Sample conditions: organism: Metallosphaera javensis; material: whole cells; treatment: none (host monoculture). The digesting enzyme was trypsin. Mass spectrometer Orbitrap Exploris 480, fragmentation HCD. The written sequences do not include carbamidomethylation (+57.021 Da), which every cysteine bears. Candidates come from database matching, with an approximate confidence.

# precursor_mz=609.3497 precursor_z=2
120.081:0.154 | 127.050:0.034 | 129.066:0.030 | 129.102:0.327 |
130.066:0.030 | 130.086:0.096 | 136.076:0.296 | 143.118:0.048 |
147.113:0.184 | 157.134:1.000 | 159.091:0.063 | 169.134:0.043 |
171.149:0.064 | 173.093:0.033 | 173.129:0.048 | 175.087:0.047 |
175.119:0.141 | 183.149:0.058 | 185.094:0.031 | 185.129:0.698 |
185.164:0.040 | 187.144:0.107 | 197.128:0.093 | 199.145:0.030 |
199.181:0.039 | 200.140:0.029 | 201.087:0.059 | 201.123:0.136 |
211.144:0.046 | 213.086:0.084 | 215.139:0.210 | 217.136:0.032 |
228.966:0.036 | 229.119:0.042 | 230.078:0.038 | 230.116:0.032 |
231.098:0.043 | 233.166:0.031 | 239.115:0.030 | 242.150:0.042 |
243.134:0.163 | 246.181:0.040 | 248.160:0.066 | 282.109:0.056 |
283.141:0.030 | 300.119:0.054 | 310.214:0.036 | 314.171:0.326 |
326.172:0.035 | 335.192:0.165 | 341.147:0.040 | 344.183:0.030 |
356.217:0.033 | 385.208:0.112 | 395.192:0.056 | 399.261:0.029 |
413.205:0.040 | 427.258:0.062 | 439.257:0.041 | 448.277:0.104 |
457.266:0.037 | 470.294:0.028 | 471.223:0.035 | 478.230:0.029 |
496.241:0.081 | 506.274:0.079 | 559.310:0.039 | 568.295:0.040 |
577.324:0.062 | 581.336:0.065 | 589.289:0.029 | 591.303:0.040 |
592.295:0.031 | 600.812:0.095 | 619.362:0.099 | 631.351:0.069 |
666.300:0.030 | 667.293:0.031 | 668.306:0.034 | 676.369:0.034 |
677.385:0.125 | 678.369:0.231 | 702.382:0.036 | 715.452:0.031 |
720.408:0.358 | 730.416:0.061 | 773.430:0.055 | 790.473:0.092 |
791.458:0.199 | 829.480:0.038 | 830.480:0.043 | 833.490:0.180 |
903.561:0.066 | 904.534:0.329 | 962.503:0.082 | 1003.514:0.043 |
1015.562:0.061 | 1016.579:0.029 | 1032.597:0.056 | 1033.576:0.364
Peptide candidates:
  ALEAITIMVTR (0.99)
PTMs: none; Chemical formula: C53H96N14O16S; Calculated mass: 1216.6849 Da; Precursor mass error: -0.1 ppm; Observed mass: 1216.685 Da; Stretches of unproven order: A1-L2, M8-T10
Annotation:
| m/z | ion |
|---|---|
| 157.134 | a_2+ |
| 175.119 | y_1+ |
| 185.129 | b_2+ |
| 314.171 | b_3+ |
| 385.208 | b_4+ |
| 399.261 | int(AITI) |
| 427.258 | int(LEAI) |
| 506.274 | y_4+ |
| 581.336 | b_6-H2O+ |
| 619.362 | y_5+ |
| 720.408 | y_6+ |
| 833.490 | y_7+ |
| 904.534 | y_8+ |
| 1015.562 | y_9-H2O+ |
| 1033.576 | y_9+ |